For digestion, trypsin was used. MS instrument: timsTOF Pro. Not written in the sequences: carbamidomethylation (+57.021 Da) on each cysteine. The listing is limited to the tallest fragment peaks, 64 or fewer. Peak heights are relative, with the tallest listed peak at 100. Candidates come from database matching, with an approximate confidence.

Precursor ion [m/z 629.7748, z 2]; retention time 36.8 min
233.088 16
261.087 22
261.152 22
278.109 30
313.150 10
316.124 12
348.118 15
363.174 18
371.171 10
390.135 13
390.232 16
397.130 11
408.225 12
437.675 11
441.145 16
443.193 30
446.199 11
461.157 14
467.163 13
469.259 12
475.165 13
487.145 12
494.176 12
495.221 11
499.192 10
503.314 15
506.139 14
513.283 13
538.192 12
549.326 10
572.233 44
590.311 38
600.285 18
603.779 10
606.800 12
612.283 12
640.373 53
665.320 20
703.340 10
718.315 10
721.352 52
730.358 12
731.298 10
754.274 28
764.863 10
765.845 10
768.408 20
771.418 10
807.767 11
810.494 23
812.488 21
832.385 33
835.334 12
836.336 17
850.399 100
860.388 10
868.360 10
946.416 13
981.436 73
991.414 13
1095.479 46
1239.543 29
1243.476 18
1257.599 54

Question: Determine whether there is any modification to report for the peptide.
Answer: None.

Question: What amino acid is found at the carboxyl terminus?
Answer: Lysine, written K.

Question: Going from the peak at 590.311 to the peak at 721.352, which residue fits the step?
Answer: A residue mass of 131.040, that of methionine (M), matches the observed gap of 131.041.

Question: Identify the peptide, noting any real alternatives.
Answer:
1. YNMEMESLNK (confidence 99%)

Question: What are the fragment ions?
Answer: [(261.09, "b2-NH3"), (261.15, "y2"), (278.11, "b2"), (348.12, "internal MES"), (538.19, "b4"), (590.31, "y5"), (703.34, "y6-H2O"), (721.35, "y6"), (832.39, "y7-H2O"), (850.40, "y7"), (981.44, "y8"), (1095.48, "y9")]

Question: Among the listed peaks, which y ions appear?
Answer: y2, y5, y6, y7, y8 and y9.